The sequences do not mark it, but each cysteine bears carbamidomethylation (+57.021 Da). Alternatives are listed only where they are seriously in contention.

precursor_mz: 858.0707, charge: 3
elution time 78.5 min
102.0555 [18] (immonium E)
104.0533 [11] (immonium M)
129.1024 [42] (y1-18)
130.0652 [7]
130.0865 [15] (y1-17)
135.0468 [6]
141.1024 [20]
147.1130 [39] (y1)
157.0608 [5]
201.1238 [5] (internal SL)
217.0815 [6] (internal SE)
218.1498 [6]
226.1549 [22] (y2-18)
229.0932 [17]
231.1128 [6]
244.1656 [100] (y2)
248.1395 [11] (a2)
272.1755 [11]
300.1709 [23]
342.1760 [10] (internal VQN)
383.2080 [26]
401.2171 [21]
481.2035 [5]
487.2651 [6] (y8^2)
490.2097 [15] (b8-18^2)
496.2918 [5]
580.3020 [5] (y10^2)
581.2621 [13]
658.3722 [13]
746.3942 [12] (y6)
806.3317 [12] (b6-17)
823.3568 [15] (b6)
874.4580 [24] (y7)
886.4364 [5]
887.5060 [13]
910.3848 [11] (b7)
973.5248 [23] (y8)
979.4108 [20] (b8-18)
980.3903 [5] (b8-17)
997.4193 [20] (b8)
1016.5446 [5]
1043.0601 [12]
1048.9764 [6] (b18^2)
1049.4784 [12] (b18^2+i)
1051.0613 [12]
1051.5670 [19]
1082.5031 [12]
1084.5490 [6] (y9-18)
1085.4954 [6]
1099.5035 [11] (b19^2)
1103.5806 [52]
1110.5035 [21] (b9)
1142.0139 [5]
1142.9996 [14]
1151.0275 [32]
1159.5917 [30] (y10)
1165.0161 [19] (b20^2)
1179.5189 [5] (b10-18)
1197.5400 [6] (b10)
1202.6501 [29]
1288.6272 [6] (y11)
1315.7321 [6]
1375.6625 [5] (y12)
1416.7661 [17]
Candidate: QFMREMSSLSSEGEVQNRTMPK
How sure: secure
Next best: n/a
PTMs: none
Mass error: +0.9 ppm
Explained intensity: 57%
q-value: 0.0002
Protein's organism: Mus musculus
Residues whose order the peaks leave open: Q1-M6, G13-E14, N17-R18
Looks chimeric with: LWTLVSEQTRVNAAK (2+), giving 218.1498 = y2 | 300.1709 = b2 | 401.2171 = b3 | 887.5060 = y8 | 1016.5446 = y9 | 1103.5806 = y10 | 1202.6501 = y11 | 1315.7321 = y12

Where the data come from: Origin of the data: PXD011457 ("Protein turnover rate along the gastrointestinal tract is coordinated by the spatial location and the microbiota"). Species: Mus musculus. Sample conditions: fraction: SAX fraction pH 11. The digesting enzyme was trypsin. Fragmentation: HCD.